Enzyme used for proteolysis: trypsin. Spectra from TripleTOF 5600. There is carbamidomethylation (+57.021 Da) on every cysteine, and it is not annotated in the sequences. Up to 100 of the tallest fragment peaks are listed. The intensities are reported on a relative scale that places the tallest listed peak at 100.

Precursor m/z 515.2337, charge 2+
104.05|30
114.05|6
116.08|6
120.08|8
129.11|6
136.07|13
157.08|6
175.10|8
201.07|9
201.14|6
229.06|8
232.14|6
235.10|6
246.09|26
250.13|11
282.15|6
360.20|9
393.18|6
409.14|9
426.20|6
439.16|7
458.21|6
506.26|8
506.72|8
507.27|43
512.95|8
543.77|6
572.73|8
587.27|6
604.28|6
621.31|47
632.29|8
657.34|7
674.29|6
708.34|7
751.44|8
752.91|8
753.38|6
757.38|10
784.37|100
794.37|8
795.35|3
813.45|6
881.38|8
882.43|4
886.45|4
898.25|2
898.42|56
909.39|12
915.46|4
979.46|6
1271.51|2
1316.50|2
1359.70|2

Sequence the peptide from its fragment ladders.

The uncharged mass of the precursor at m/z 515.2337 (2+) is 1028.453 Da.

y fragments, read from the C-terminus, starting with one water and one proton (19.018):
y2 232.14: +213.12 = a gap that may be G + R, or N + V (this step gives no order)
y3 360.20: +128.06 = Q
y4 507.27: +147.07 = F
y5 621.31: +114.04 = N
y6 784.37: +163.06 = Y
y7 898.42: +114.05 = N
From the last y ion to the intact peptide (MH+): 131.04 = M

Sequence with mass gaps: MNYNFQ{213.12}.

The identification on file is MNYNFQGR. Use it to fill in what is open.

GR accounts for the 213.12 gap (calc. 213.123).
Its calculated mass is 1028.450 Da, and the precursor gives 1028.453.

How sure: very strong, 99%
Fragment assignments: y6 (784.37) | y7 (898.42) | y5 (621.31) | y4 (507.27) | imm(M) (104.05) | b2 (246.09) | imm(Y) (136.07) | y3 (360.20) | prec-NH3++ (506.72) | imm(F) (120.08) | b2-NH3 (229.06) | y7-NH3 (881.38) | y5-NH3 (604.28) | y2 (232.14)